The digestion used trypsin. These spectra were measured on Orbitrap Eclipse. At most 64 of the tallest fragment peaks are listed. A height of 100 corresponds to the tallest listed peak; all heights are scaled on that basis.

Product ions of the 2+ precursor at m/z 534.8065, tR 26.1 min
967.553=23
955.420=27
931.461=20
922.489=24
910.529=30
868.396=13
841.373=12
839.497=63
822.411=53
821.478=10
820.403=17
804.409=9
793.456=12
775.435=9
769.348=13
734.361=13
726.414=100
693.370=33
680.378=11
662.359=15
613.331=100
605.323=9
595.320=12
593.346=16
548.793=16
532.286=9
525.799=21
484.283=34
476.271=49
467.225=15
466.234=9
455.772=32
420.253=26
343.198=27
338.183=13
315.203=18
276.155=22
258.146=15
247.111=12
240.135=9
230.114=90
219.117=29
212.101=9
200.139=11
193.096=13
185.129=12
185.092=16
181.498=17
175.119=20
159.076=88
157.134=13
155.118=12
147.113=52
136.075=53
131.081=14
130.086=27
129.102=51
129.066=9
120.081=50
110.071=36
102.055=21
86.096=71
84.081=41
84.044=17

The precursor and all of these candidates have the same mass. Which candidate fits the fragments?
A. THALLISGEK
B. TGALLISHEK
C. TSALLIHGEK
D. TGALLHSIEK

The peptide is TGALLHSIEK (D). Count of matched b and y ions: 6 for A, 15 for B, 6 for C and 18 for D.

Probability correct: 0.99
Annotated peaks:
* 84.044 = imm E-H2O
* 84.081 = imm K-NH3
* 86.096 = imm L/I
* 102.055 = imm E
* 110.071 = imm H
* 129.066 = int(GA)
* 129.102 = y1-H2O
* 130.086 = y1-NH3
* 131.081 = a2
* 147.113 = y1
* 157.134 = int(AL-CO)
* 159.076 = b2
* 185.129 = int(AL)
* 212.101 = b3-H2O
* 230.114 = b3
* 258.146 = y2-H2O
* 276.155 = y2
* 315.203 = a4
* 338.183 = int(LHS)
* 343.198 = b4
* 420.253 = y7²⁺
* 455.772 = y8²⁺
* 467.225 = int(HSIE)
* 476.271 = y4
* 484.283 = y9²⁺
* 525.799 = p-H2O²⁺
* 593.346 = b6
* 595.320 = y5-H2O
* 613.331 = y5
* 662.359 = b7-H2O
* 680.378 = b7
* 726.414 = y6
* 793.456 = b8
* 839.497 = y7
* 910.529 = y8
* 922.489 = b9
* 967.553 = y9